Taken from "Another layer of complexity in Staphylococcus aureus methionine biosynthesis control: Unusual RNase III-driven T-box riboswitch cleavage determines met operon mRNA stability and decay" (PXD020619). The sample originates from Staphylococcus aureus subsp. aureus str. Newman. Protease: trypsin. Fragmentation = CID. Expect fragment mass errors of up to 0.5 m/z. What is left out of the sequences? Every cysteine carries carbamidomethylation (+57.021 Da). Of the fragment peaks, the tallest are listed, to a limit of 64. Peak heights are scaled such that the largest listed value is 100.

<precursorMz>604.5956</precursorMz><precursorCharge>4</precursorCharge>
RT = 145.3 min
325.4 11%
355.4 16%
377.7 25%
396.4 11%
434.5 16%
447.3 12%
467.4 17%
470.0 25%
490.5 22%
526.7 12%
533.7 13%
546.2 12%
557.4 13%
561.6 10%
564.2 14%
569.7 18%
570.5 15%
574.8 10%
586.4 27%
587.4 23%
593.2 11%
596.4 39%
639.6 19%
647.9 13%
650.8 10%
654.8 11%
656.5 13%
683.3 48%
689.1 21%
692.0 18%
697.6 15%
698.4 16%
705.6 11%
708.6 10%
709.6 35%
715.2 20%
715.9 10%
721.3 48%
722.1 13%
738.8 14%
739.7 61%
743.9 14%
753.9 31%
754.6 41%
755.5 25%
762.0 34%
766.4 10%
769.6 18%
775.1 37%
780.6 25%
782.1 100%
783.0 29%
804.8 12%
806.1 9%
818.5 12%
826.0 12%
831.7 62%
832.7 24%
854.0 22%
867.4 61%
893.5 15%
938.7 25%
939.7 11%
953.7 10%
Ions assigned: 325.4 y3, 396.4 y4, 467.4 y5, 561.6 y11(2+), 570.5 b5, 596.4 y6, 647.9 b12(2+), 683.3 y13(2+) or b6, 709.6 y7, 739.7 y14(2+), 754.6 b7, 755.5 b7 M+1, 762.0 b14(2+), 775.1 y15(2+), 780.6 y8, 818.5 b15(2+), 831.7 y16(2+), 854.0 b16(2+), 867.4 b8 or y17(2+), 893.5 y9, 938.7 b9, 939.7 b9 M+1
Match: VVQDQIALAINEEVLALEAAGIK(+8.01)
Reliability: very high
Other possibilities: none
Mods: a heavy SILAC label on K23
Formula: C101[13C]6H183N25[15N]2O35
Calculated monoisotopic mass: 2414.3512 Da
Mass error: +0.9 ppm
Intensity explained: 44%
Order taken from the database: V1-Q5, I6-A7, I10-E12, E13-V14, G21-K23